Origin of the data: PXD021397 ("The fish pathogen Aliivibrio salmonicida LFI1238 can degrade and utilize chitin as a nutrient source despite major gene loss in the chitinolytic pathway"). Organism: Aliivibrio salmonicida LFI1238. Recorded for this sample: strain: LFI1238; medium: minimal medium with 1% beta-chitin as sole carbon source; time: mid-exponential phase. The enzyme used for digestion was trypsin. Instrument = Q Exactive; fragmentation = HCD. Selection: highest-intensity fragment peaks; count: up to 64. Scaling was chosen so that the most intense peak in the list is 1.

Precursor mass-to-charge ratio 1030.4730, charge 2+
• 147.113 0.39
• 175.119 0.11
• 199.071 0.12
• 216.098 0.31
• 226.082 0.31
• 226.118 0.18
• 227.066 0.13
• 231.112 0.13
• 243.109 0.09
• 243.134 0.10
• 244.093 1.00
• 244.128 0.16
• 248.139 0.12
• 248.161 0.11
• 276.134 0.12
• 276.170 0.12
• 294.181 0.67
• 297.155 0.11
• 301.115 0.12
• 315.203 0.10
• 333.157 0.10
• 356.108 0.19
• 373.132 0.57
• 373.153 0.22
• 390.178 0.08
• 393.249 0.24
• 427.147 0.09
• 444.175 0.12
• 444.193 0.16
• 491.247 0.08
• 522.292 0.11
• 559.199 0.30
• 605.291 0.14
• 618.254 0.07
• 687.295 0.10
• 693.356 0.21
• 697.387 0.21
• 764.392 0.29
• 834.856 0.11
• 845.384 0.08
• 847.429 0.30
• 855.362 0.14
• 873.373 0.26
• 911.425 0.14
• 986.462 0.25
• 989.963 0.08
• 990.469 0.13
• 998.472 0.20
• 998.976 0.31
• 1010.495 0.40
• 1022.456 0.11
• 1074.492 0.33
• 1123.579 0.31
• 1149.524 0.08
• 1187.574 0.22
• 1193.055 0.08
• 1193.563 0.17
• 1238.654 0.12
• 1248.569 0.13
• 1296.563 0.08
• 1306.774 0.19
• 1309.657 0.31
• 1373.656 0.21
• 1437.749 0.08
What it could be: {"NEEADKWLYM(+15.99)AGNEVFK": 0.99}
Mods: oxidation on M10; Elemental formula: C92H134N22O30S; Error: -2.1 ppm; Matched intensity: 73%; Bonds covered: 14 of 16; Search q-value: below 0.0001; Source protein: Beta-ketoacyl-[acyl-carrier-protein] synthase III (fabH, B6EIZ8); Taxon: Aliivibrio salmonicida; Precursor neutral mass: 2058.931 Da
Annotation:
147.113	y1
216.098	a2
226.082	b2-H2O
227.066	b2-NH3
243.109	AGN internal
244.093	b2
244.128	DK internal
276.170	y2-H2O
294.181	y2
301.115	GNE internal
356.108	b3-NH3
373.132	b3
393.249	y3
427.147	b4-NH3
444.175	b4
522.292	y4
559.199	b5
687.295	b6
693.356	y6
764.392	y7
845.384	a7
847.429	y8-CH4SO
855.362	b7-H2O
873.373	b7
911.425	y8
986.462	b8
998.472	prec-CH4SO^2
998.976	prec-CH4SO^2 13C
1010.495	y9-CH4SO
1074.492	y9
1123.579	y10-CH4SO
1149.524	b9
1187.574	y10
1296.563	b10
1309.657	y11-CH4SO
1373.656	y11
1437.749	y12-CH4SO